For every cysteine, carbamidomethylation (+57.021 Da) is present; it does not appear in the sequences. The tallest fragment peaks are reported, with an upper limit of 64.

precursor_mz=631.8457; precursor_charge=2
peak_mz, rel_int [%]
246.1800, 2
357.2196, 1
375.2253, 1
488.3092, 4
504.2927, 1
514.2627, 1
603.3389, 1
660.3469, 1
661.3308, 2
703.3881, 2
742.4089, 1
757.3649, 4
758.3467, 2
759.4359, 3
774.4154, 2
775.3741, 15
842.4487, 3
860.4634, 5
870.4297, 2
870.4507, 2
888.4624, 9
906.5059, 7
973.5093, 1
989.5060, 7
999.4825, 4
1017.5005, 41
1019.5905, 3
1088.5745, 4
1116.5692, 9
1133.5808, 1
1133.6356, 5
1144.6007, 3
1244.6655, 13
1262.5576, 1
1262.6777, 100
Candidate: ENIFRDIEVK (prob. 99%)
Error: +8.1 ppm | Explained intensity: 88% | Residues whose order the peaks leave open: none
Matched peaks:
1262.6777 p+
1017.5005 b8+
775.3741 b6+
1116.5692 b9+
888.4624 b7+
989.5060 a8+
906.5059 y7+
1133.6356 y9+
860.4634 a7+
999.4825 b8-H2O+
1088.5745 a9+
757.3649 b6-H2O+
488.3092 y4+
1019.5905 y8+
759.4359 y6+
246.1800 y2+
758.3467 b6-NH3+
870.4507 b7-H2O+
514.2627 int. RDIE
603.3389 y5+
660.3469 b5+
742.4089 y6-NH3+
375.2253 y3+

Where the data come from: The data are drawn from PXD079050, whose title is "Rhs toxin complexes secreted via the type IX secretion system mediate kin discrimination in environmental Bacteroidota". Sample origin: Chryseobacterium nematophagum. Conditions of this sample: material: culture supernatant (secreted proteins); time: overnight culture; extract: TCA precipitation. The digestion used trypsin. The data come from timsTOF HT.